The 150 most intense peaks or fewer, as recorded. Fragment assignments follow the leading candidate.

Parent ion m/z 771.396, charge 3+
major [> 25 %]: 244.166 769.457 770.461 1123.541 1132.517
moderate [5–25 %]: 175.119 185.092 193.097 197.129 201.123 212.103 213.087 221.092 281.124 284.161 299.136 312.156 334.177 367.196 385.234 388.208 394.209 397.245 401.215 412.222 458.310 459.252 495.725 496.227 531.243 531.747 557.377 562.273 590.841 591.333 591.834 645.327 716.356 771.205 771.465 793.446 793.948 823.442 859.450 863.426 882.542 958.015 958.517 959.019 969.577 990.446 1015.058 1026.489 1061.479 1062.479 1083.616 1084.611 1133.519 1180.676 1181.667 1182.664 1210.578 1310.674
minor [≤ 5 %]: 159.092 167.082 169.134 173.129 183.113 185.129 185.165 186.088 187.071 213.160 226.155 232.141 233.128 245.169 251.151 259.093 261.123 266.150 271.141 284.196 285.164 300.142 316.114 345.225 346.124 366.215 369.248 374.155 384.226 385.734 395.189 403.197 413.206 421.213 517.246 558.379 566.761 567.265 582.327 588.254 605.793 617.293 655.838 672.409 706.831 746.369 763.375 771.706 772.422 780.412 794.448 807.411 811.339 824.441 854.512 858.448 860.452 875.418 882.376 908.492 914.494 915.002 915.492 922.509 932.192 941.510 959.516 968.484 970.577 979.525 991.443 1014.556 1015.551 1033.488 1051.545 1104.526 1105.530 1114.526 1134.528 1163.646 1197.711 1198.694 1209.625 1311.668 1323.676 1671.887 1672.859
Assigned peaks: 159.092 = W immonium, 175.119 = y1, 232.141 = y2, 251.151 = b2, 281.124 = internal-PNS-H2O, 284.196 = internal-ILG, 299.136 = internal-PNS, 300.142 = internal-PNS isotope, 312.156 = internal-PDV, 316.114 = internal-EDA, 345.225 = y3, 346.124 = internal-TED, 385.234 = y7 2+, 385.734 = y7 2+ isotope, 388.208 = b3, 412.222 = internal-PNSI, 413.206 = internal-SIPD, 458.310 = y4, 459.252 = b4, 495.725 = b8 2+, 496.227 = b8 2+ isotope, 531.243 = b9 2+, 531.747 = b9 2+ isotope, 557.377 = y5, 558.379 = y5 isotope, 566.761 = b10 2+, 567.265 = b10 2+ isotope, 582.327 = y11-NH3 2+, 590.841 = y11 2+, 645.327 = b5, 672.409 = y6, 746.369 = b6, 769.457 = y7, 770.461 = y7 isotope, 771.465 = y7 2nd isotope, 875.418 = b7, 882.542 = y8, 969.577 = y9, 970.577 = y9 isotope, 990.446 = b8, 991.443 = b8 isotope, 1033.488 = a9, 1061.479 = b9, 1062.479 = b9 isotope, 1083.616 = y10, 1084.611 = y10 isotope, 1104.526 = a10, 1105.530 = a10 isotope, 1132.517 = b10, 1133.519 = b10 isotope, 1134.528 = b10 2nd isotope, 1163.646 = y11-NH3, 1180.676 = y11
Peptide matches:
1) LHHAWTEDAAPNSIPDVILGR, probability 99%
Modified residues: none
Monoisotopic mass: 2311.1709 Da
Intensity explained: 47%
Backbone bonds with an ion: 19 of 20
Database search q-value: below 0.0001
Protein match: Vegetative protein (MXAN_3496, Q1D6N3)
Protein positions: 112-132
Neutral mass: 2311.166 Da
Likely also present: GYLSPYFVTDPER (2+), giving 221.092 = b2, 334.177 = b3, 401.215 = y3, 617.293 = y5, 716.356 = y6, 863.426 = y7, 1026.489 = y8, 1123.541 = y9, 1210.578 = y10

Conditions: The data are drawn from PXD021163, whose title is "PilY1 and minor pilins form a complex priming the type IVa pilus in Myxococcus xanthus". The analysed material came from Myxococcus xanthus DK 1622. Conditions of this sample: strain: DK1622 derivative. Digested with trypsin. Acquisition was done on Q Exactive.